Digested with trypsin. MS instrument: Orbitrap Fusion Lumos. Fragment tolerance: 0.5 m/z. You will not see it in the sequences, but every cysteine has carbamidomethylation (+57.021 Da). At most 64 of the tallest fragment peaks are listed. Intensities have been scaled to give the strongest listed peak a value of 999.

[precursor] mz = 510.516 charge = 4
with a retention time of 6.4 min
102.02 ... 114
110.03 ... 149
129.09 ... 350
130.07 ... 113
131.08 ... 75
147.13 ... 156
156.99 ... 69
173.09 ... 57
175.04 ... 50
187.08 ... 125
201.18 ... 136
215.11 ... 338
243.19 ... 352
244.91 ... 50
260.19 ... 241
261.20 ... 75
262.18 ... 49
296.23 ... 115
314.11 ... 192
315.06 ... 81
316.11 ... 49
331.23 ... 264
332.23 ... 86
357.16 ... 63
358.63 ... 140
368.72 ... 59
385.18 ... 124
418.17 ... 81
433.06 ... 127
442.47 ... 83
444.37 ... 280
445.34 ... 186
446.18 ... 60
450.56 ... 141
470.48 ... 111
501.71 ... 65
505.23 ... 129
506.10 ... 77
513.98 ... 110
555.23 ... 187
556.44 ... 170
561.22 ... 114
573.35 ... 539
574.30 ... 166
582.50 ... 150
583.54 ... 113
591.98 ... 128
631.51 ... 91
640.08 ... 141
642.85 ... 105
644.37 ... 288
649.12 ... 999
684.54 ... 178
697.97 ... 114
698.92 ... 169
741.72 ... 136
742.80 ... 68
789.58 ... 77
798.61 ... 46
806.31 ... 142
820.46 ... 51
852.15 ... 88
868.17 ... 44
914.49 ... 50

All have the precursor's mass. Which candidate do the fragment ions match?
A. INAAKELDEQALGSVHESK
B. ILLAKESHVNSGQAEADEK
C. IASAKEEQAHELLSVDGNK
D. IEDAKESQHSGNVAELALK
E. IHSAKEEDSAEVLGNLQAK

Best fit: D
Matching the b and y ions to the spectrum gives 7 for A, 7 for B, 9 for C, 21 for D and 10 for E.

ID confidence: secure, 99%
Peak identities: 147.13 = y1 | 260.19 = y2 | 331.23 = y3 | 444.37 = y4 | 573.35 = y5 | 644.37 = y6 | 914.49 = y9 | 243.19 = b2 | 591.98 = b11++ | 649.12 = b12++ | 798.61 = b15++ | 129.09 = y1-H2O | 215.11 = a2 | 110.03 = immonium H | 574.30 = y5 isotope